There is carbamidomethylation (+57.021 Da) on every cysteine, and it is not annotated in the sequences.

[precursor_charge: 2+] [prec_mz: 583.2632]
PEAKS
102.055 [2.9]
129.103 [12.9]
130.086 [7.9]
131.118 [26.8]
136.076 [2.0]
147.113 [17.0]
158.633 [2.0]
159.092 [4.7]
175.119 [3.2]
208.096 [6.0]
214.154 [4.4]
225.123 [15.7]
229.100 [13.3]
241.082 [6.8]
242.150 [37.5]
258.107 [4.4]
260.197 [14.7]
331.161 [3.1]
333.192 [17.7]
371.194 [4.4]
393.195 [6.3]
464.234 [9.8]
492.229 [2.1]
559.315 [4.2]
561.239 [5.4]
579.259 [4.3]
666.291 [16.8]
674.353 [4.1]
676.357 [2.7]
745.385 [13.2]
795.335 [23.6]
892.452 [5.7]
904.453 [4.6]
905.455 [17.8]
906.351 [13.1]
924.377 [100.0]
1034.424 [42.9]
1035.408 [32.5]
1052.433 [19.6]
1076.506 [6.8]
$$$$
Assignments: {"147.113": "y1 +K", "333.192": "y2 +W", "464.234": "y3 +M", "579.259": "y4 +D", "666.291": "y5 +S", "795.335": "y6 +E", "924.377": "y7 +E", "1052.433": "y8 +Q", "242.150": "b2 +IQ", "371.194": "b3 +E", "129.103": "y1-H2O", "130.086": "y1-NH3", "1034.424": "y8-H2O", "1035.408": "y8-NH3", "225.123": "b2-NH3", "214.154": "a2", "258.107": "int(QE)", "102.055": "E immonium", "159.092": "W immonium"}
Top candidate: IQEESDMWK (prob. 0.99)
Chemical formula: C50H76N12O18S
Mass error: -0.2 ppm
Cleavages seen: 8 of 8
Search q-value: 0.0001

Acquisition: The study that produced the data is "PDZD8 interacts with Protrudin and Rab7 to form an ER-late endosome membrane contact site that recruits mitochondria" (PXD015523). Organism of origin: Homo sapiens. Sample conditions: strain: HCT116; material: cells; treatment: DSP crosslinking; extract: immunoprecipitation, on-bead tryptic digest. Protein digestion was performed with trypsin. The mass spectrometer was Q Exactive Plus. Fragment m/z values are singly charged equivalents where a charge could be assigned, and as recorded otherwise.